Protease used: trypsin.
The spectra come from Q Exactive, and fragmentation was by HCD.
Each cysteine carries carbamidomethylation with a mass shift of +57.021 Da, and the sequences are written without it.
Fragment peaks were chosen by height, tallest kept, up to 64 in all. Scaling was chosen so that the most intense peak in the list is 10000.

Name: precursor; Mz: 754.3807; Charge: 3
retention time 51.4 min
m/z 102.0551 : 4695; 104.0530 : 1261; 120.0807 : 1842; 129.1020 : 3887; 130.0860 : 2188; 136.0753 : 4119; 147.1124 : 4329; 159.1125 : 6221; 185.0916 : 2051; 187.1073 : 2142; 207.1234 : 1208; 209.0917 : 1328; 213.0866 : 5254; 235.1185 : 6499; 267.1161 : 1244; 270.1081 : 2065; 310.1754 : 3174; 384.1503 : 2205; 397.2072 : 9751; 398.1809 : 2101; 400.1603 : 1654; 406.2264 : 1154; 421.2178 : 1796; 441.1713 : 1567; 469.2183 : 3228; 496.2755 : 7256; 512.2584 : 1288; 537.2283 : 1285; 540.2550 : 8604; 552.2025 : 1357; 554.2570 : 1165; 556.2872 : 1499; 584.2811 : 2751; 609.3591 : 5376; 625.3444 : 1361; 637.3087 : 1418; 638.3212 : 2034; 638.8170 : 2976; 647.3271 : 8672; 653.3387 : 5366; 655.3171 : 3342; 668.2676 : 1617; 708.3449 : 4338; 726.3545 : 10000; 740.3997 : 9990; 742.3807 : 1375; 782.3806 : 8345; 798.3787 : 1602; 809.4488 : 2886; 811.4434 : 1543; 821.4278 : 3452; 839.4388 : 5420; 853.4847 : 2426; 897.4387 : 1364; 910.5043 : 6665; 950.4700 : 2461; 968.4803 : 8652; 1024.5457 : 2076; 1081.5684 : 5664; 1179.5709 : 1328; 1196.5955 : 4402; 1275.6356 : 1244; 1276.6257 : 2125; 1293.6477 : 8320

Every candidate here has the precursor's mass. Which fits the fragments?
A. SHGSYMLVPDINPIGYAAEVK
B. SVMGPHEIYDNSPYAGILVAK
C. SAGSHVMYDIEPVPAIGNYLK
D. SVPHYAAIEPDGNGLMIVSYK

SVPHYAAIEPDGNGLMIVSYK (D). Matched b and y fragment ions: 1 for A, 3 for B, 1 for C and 20 for D.

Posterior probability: 0.99
Assigned peaks:
E immonium	102.0551
M immonium	104.0530
y1-H2O	129.1020
y1-NH3	130.0860
Y immonium	136.0753
y1	147.1124
a2	159.1125
int(PD-CO)	185.0916
b2	187.1073
int(PH-CO)	207.1234
int(PD)	213.0866
int(PH)	235.1185
int(PDG)	270.1081
y2	310.1754
int(PDGN)	384.1503
y3	397.2072
int(PHY)	398.1809
b4	421.2178
int(PDGNG)	441.1713
int(PHYA)	469.2183
y4	496.2755
int(PHYAA)	540.2550
int(PDGNGL)	554.2570
a5	556.2872
b5	584.2811
y5	609.3591
b6-H2O	637.3087
y12-H2O²⁺	638.3212
y12-NH3²⁺	638.8170
y12²⁺	647.3271
int(PHYAAI)	653.3387
b6	655.3171
b7-H2O	708.3449
b7	726.3545
y6	740.3997
a8	811.4434
b8-H2O	821.4278
b8	839.4388
y7	853.4847
y8	910.5043
b9-H2O	950.4700
b9	968.4803
y9	1024.5457
y10	1081.5684
y11-NH3	1179.5709
y11	1196.5955
y12-H2O	1275.6356
y12-NH3	1276.6257
y12	1293.6477